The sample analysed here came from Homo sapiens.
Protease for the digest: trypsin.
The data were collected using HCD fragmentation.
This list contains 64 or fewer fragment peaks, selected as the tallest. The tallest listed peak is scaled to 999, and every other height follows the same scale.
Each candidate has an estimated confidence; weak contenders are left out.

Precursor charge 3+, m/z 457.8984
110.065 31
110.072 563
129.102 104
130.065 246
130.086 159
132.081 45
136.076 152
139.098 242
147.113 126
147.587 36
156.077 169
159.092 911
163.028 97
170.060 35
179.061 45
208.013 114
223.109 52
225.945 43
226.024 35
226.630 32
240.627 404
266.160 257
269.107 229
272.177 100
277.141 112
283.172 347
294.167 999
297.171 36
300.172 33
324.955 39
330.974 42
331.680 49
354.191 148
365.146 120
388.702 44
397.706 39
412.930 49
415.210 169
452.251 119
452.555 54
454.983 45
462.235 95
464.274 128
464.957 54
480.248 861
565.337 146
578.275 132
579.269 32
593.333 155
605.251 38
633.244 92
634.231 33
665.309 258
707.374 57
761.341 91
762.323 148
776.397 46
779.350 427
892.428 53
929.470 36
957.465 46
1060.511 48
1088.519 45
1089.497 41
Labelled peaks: 147.113 (y1) | 415.210 (y3) | 578.275 (y4) | 665.309 (y5) | 779.350 (y6) | 892.428 (y7) | 294.167 (b2) | 147.587 (b2^2+) | 480.248 (b3) | 240.627 (b3^2+) | 593.333 (b4) | 297.171 (b4^2+) | 707.374 (b5) | 354.191 (b5^2+) | 397.706 (b6^2+) | 957.465 (b7) | 1088.519 (b8) | 129.102 (y1-H2O) | 130.086 (y1-NH3) | 266.160 (y2-H2O) | 761.341 (y6-H2O) | 762.323 (y6-NH3) | 1060.511 (y8-H2O) | 277.141 (b2-NH3) | 462.235 (b3-H2O) | 776.397 (b6-H2O) | 388.702 (b6-H2O^2+) | 452.251 (a3) | 565.337 (a4) | 929.470 (a7) | 269.107 (int MH) | 272.177 (int WL-CO) | 300.172 (int WL) | 365.146 (int NSY) | 110.072 (imm(H)) | 136.076 (imm(Y)) | 159.092 (imm(W))
Proposed sequence: RHWLNSYMHK, firm
Modifications: none
Elemental formula: C62H90N20O14S
Monoisotopic mass: 1370.6666 Da
Error: +4.9 ppm
Explained intensity: 77%
Bond coverage: 8 of 9
Order not shown by the fragments: R1-H2